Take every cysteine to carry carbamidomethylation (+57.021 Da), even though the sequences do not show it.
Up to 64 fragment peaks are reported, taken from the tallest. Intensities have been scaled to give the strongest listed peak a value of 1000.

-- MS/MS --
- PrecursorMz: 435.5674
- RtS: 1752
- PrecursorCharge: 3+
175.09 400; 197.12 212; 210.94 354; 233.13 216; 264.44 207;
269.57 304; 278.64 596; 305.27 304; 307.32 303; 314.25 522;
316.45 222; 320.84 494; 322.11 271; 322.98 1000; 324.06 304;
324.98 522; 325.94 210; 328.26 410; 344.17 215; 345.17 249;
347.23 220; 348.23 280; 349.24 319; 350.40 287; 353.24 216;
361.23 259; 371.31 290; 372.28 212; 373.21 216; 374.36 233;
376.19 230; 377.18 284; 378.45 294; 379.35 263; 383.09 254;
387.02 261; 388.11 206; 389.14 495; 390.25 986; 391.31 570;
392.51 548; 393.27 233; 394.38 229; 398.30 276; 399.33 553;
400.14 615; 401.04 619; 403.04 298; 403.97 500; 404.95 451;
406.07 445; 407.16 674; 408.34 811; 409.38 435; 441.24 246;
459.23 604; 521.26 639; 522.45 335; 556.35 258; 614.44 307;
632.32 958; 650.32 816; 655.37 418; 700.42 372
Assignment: KQTTPVETLCK
Probability: 95%
Modified residues: only the fixed ones
Calculated monoisotopic mass: 1303.6806 Da
Mass error: -0.2 ppm
Intensity explained: 17%
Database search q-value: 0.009
Measured neutral mass: 1303.680 Da
Order not shown by the fragments: K1-T4, T8-L9, C10-K11
Marked peaks: {"278.64": "b5(2+)", "307.32": "y2", "328.26": "b6(2+)", "441.24": "b4-H2O", "459.23": "b4", "521.26": "y4", "556.35": "b5", "650.32": "y5", "655.37": "b6"}

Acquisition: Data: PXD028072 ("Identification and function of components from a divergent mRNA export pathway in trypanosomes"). Origin (species): Trypanosoma cruzi Dm28c. Conditions of this sample: strain: Dm28c; genotype: wild type. Digestion protease: trypsin. Mass spectrometer: LTQ Orbitrap XL ETD. Fragment tolerance: 0.5 m/z.